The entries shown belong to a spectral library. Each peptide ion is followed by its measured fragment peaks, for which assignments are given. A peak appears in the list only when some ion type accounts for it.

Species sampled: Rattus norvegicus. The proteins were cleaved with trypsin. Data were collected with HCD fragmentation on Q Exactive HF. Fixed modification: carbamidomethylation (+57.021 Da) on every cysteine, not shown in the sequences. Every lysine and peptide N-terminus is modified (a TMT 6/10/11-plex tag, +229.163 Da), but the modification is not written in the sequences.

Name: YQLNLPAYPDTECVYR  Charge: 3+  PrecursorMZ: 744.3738
#1 136.076 / 580 imm(Y)
#2 141.102 / 173 internal PA-CO
#3 169.097 / 447 internal PA
#4 175.119 / 120 y1
#5 185.092 / 50 internal PD-CO
#6 213.087 / 101 internal PD
#7 228.135 / 49 internal LN
#8 230.170 / 91 intact tag
#9 314.135 / 43 internal PDT
#10 332.161 / 97 internal PAY
#11 338.184 / 46 y2
#12 393.234 / 67 b1
#13 437.253 / 29 y3
#14 443.178 / 27 internal PDTE
#15 511.224 / 50 y8-H2O²⁺
#16 520.228 / 210 y8²⁺
#17 521.295 / 316 b2
#18 597.282 / 135 y4
#19 601.760 / 54 y9²⁺
#20 606.380 / 38 a3
#21 634.377 / 246 b3
#22 720.427 / 66 a4
#23 726.324 / 54 y5
#24 748.420 / 999 b4
#25 827.371 / 346 y6
#26 833.508 / 131 a5
#27 861.504 / 671 b5
#28 942.399 / 193 y7
#29 1001.604 / 42 a7
#30 1012.570 / 50 b7-NH3
#31 1022.428 / 48 y8-NH3
#32 1029.596 / 263 b7
#33 1039.452 / 973 y8
#34 1164.661 / 37 a8
#35 1192.661 / 51 b8
#36 1202.517 / 124 y9
#37 1273.550 / 80 y10
#38 1370.608 / 235 y11
Assignment confidence: confident

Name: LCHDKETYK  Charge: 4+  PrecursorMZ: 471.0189
#1 102.055 / 375 imm(E)
#2 110.072 / 807 imm(H)
#3 136.076 / 146 imm(Y)
#4 230.171 / 999 intact tag
#5 320.676 / 139 b3²⁺
#6 343.254 / 122 b1
#7 371.549 / 189 b5³⁺
#8 376.276 / 543 y1
#9 378.189 / 484 b4²⁺
#10 414.563 / 143 b6³⁺
#11 466.521 / 79 parent-H2O⁴⁺
#12 466.766 / 88 parent-NH3⁴⁺
#13 467.013 / 63 parent-NH3⁴⁺+i
#14 503.287 / 384 b2
#15 539.342 / 479 y2
#16 563.850 / 292 y5²⁺
#17 612.348 / 66 a3
#18 621.361 / 313 y6²⁺
#19 640.386 / 302 y3
#20 769.429 / 196 y4
Assignment confidence: confident

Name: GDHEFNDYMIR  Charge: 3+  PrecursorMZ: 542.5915
#1 102.056 / 661 imm(E)
#2 110.072 / 931 imm(H)
#3 120.081 / 529 imm(F)
#4 136.076 / 123 imm(Y)
#5 158.093 / 76 y1-NH3
#6 175.119 / 593 y1
#7 230.171 / 814 intact tag
#8 270.142 / 845 b3²⁺
#9 271.177 / 123 y2-NH3
#10 288.203 / 117 y2
#11 334.665 / 591 b4²⁺
#12 402.219 / 999 b2
#13 408.202 / 123 b5²⁺
#14 419.246 / 216 y3
#15 511.284 / 175 a3
#16 522.735 / 171 b7²⁺
#17 539.278 / 838 b3
#18 582.309 / 514 y4
#19 668.318 / 235 b4
#20 697.344 / 275 y5
#21 794.358 / 76 y6-NH3
#22 811.380 / 491 y6
#23 958.444 / 283 y7
Assignment confidence: confident

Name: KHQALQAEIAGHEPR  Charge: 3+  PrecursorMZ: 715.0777
#1 110.072 / 106 imm(H)
#2 175.119 / 272 y1
#3 230.171 / 134 intact tag
#4 255.144 / 82 y2-NH3
#5 272.172 / 999 y2
#6 362.747 / 104 b2²⁺
#7 426.778 / 410 b3²⁺
#8 462.296 / 404 b4²⁺
#9 518.838 / 378 b5²⁺
#10 538.274 / 41 y4
#11 582.867 / 446 b6²⁺
#12 587.427 / 85 b1
#13 595.296 / 168 y5
#14 618.386 / 273 b7²⁺
#15 666.333 / 242 y6
#16 682.913 / 464 b8²⁺
#17 709.078 / 103 parent-H2O³⁺
#18 709.402 / 378 parent-NH3³⁺
#19 724.488 / 74 b2
#20 739.450 / 156 b9²⁺
#21 774.966 / 123 b10²⁺
#22 779.414 / 222 y7
#23 803.482 / 127 b11²⁺
#24 872.000 / 93 b12²⁺
#25 908.463 / 162 y8
#26 936.531 / 363 b13²⁺
#27 979.494 / 280 y9
#28 1090.521 / 44 y10-NH3
#29 1107.559 / 197 y10
#30 1220.642 / 149 y11
#31 1291.667 / 117 y12
#32 1419.727 / 48 y13
Assignment confidence: confident

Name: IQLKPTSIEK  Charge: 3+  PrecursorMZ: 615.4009
#1 101.072 / 106 imm(Q)
#2 102.056 / 77 imm(E)
#3 230.171 / 999 intact tag
#4 315.262 / 123 a1
#5 343.254 / 225 b1
#6 376.276 / 788 y1
#7 471.331 / 642 b4²⁺
#8 505.322 / 110 y2
#9 609.401 / 91 parent-H2O³⁺
#10 630.901 / 91 y7²⁺
#11 670.443 / 80 b8²⁺
#12 687.450 / 138 y8²⁺
#13 705.444 / 88 y4
#14 751.474 / 226 y9²⁺
#15 903.535 / 455 y6
Assignment confidence: confident